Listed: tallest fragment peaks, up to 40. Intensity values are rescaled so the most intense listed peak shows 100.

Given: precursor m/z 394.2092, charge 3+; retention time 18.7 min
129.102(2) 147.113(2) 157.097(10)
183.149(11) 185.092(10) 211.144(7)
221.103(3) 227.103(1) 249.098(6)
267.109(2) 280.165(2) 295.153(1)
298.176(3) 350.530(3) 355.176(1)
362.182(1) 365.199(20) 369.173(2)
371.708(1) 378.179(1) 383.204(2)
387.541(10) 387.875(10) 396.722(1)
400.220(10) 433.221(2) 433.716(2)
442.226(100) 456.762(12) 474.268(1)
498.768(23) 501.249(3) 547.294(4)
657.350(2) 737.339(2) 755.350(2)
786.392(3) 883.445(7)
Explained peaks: {"y1-H2O": 129.102, "y1": 147.113, "a2": 157.097, "internal PL-CO": 183.149, "b2": 185.092, "internal PL": 211.144, "internal PE": 227.103, "b3-H2O": 280.165, "y7+++": 295.153, "b3": 298.176, "y9+++": 365.199, "internal PER": 383.204, "y7-H2O++": 433.221, "y7-NH3++": 433.716, "y7++": 442.226, "y8++": 498.768, "y4": 501.249, "y9++": 547.294, "y5": 657.350, "internal PERPPC(cam)": 737.339, "y6": 786.392, "y7": 883.445}
Top candidate: SPLPERPPC(cam)K, 0.99
Mods: carbamidomethylation on C9
Intensity explained: 77%
Cleavages seen: 7 of 9
Residues whose order the peaks leave open: P7-C9

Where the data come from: Recorded for this sample: run type: standard. Peptide fragmentation: HCD. These are synthetic peptides, not a digest.